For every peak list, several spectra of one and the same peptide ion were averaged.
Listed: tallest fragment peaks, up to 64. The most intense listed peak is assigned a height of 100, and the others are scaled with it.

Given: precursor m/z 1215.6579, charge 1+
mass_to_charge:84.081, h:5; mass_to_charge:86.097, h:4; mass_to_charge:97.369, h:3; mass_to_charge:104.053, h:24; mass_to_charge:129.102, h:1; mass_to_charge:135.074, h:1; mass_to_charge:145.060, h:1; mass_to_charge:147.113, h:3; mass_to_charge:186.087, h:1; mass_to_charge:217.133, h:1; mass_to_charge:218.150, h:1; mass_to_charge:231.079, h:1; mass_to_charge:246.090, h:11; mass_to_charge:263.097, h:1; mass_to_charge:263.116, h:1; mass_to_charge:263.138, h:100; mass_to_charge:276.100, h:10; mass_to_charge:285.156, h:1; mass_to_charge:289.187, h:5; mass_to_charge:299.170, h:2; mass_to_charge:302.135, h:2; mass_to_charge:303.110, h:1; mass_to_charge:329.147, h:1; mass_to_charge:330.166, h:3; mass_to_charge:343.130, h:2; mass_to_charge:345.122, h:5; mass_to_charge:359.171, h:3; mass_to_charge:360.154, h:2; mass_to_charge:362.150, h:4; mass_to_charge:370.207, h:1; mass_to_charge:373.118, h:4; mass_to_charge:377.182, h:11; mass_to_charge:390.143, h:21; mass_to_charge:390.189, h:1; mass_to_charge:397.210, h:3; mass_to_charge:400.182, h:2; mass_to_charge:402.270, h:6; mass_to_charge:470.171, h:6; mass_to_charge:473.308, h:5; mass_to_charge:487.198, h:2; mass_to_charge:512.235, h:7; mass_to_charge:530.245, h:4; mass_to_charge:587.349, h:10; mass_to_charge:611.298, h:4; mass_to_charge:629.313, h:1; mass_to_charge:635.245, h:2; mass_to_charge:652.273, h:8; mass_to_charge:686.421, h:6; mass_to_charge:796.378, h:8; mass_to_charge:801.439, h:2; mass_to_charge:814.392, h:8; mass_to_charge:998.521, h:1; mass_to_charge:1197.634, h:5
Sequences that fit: {"EATIDVNALAAK": "99%"}
Modifications: none; Formula: C52H90N14O19; Calculated mass: 1214.6507 Da; Protein match: Periplasmic chaperone PpiD (ppiD, P0ADY1); Position in protein: 195-206; Protein's organism: Escherichia coli
What each peak is:
mass_to_charge:84.081, h:5, assignment:imm. K-NH3; mass_to_charge:86.097, h:4, assignment:imm. L/I; mass_to_charge:97.369, h:3, assignment:none; mass_to_charge:104.053, h:24, assignment:none; mass_to_charge:129.102, h:1, assignment:y(1)-H2O; mass_to_charge:135.074, h:1, assignment:none; mass_to_charge:145.060, h:1, assignment:none; mass_to_charge:147.113, h:3, assignment:y(1); mass_to_charge:186.087, h:1, assignment:none; mass_to_charge:217.133, h:1, assignment:none; mass_to_charge:218.150, h:1, assignment:y(2); mass_to_charge:231.079, h:1, assignment:none; mass_to_charge:246.090, h:11, assignment:none; mass_to_charge:263.097, h:1, assignment:none; mass_to_charge:263.116, h:1, assignment:none; mass_to_charge:263.138, h:100, assignment:none; mass_to_charge:276.100, h:10, assignment:none; mass_to_charge:285.156, h:1, assignment:internal VNA; mass_to_charge:289.187, h:5, assignment:y(3); mass_to_charge:299.170, h:2, assignment:internal NAL; mass_to_charge:302.135, h:2, assignment:b(3); mass_to_charge:303.110, h:1, assignment:none; mass_to_charge:329.147, h:1, assignment:internal DVN; mass_to_charge:330.166, h:3, assignment:internal TID; mass_to_charge:343.130, h:2, assignment:none; mass_to_charge:345.122, h:5, assignment:none; mass_to_charge:359.171, h:3, assignment:none; mass_to_charge:360.154, h:2, assignment:none; mass_to_charge:362.150, h:4, assignment:none; mass_to_charge:370.207, h:1, assignment:internal NALA; mass_to_charge:373.118, h:4, assignment:none; mass_to_charge:377.182, h:11, assignment:none; mass_to_charge:390.143, h:21, assignment:none; mass_to_charge:390.189, h:1, assignment:none; mass_to_charge:397.210, h:3, assignment:none; mass_to_charge:400.182, h:2, assignment:internal DVNA; mass_to_charge:402.270, h:6, assignment:y(4); mass_to_charge:470.171, h:6, assignment:none; mass_to_charge:473.308, h:5, assignment:y(5); mass_to_charge:487.198, h:2, assignment:none; mass_to_charge:512.235, h:7, assignment:none; mass_to_charge:530.245, h:4, assignment:b(5); mass_to_charge:587.349, h:10, assignment:y(6); mass_to_charge:611.298, h:4, assignment:b(6)-H2O; mass_to_charge:629.313, h:1, assignment:b(6); mass_to_charge:635.245, h:2, assignment:none; mass_to_charge:652.273, h:8, assignment:none; mass_to_charge:686.421, h:6, assignment:y(7); mass_to_charge:796.378, h:8, assignment:b(8)-H2O; mass_to_charge:801.439, h:2, assignment:y(8); mass_to_charge:814.392, h:8, assignment:b(8); mass_to_charge:998.521, h:1, assignment:b(10); mass_to_charge:1197.634, h:5, assignment:parent-H2O

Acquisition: Organism: Escherichia coli. Fragmentation type: HCD.